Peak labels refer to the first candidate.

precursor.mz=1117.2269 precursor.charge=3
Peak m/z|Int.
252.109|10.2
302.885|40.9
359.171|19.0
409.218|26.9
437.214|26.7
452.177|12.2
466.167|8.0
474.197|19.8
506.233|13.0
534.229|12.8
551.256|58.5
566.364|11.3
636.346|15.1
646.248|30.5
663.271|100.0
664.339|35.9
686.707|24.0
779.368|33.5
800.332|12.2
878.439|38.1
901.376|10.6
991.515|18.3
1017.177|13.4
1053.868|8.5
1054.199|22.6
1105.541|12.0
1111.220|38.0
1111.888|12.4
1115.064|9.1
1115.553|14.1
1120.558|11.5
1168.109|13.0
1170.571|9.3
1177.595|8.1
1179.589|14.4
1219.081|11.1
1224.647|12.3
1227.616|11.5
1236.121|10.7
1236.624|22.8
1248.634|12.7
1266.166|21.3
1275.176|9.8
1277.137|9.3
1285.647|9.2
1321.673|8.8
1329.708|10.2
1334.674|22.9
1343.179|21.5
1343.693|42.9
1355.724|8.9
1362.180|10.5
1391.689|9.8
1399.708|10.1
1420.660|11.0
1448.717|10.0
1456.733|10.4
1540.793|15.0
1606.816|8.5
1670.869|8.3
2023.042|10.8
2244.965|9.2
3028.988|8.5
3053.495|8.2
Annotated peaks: 1115.553 [y19^2], 1236.624 [y21^2], 1343.693 [y23^2], 437.214 [b4], 551.256 [b5], 664.339 [b6], 779.368 [b7], 878.439 [b8], 991.515 [b9], 1120.558 [b10], 1177.595 [b11], 1227.616 [y21-18^2], 1277.137 [y22-18^2], 1334.674 [y23-18^2], 1391.689 [y24-17^2], 1448.717 [y25-17^2], 534.229 [b5-17], 409.218 [a4], 636.346 [a6], 1111.220 [precursor-18^3]
Plausible peptides:
1. LGEHNIDVLEGGEQFIDAEKIIRHPDYNK [0.90]
Modifications: none
Molecular formula: C148H229N41O48
Calculated monoisotopic mass: 3348.6739 Da
Error: -4.5 ppm
Observed mass: 3348.659 Da
Stretches of unproven order: L1-H4, G12-K29

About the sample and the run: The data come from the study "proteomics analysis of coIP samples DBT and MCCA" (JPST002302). Source organism: Mus musculus. The sample: treatment: anti-MCCA antibody pull-down. Protein digestion was performed with trypsin. MS instrument: Q Exactive | fragmentation: HCD.